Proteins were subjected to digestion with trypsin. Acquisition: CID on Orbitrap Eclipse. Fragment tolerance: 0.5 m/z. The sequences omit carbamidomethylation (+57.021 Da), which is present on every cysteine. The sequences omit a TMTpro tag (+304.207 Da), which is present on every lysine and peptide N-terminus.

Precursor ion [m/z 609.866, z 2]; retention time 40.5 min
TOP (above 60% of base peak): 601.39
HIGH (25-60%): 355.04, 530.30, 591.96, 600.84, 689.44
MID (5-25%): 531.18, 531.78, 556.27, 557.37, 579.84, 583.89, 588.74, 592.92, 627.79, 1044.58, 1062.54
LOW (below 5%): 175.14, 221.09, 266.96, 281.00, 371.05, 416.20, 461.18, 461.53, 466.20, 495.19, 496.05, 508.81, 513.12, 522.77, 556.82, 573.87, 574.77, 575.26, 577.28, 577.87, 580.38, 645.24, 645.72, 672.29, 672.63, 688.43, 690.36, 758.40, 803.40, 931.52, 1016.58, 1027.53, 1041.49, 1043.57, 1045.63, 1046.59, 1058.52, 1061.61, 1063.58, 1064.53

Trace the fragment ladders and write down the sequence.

Precursor m/z 609.866 at 2+ works out to 1217.717 Da neutral mass.

Beginning at water plus a proton (19.018), read the y ions from the C-terminus:
y1 175.14: +156.12 = R
y3 416.20: +241.06 = a gap, perhaps L/I + Q
y4 530.30: +114.10 = N
y5 645.24: +114.94 = D
y6 758.40: +113.16 = L/I
Last y -> MH+ (whole peptide): 460.32 = R with the terminal +304.21

b ions: N-terminus first, starting mass one proton (1.007):
b 689.44: +688.43 = unidentified residues
b 931.52: +242.08 = a gap, perhaps E + L/I, or N + Q
b 1044.58: +113.06 = L/I
Step from the last b ion to MH+ less water: 156.13 = R

Given the precursor mass, the b ion at 931.52 and the y ion at 416.20 break bonds that are 127.99 apart: Q

The matching sequence is RIDNQLR, which has a calculated mass of 1217.717 Da. The masses do not tell L from I, so that choice is not read from the ladders.

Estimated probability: 0.99
Marked peaks:
689.44 b3
530.30 y4
600.84 p-H2O++
557.37 b2-NH3
1044.58 b6
531.18 y4 isotope
556.27 b2-H2O
1045.63 b6 isotope
758.40 y6
690.36 b3 isotope
1016.58 a6
672.29 b3-NH3
645.24 y5
931.52 b5
175.14 y1
416.20 y3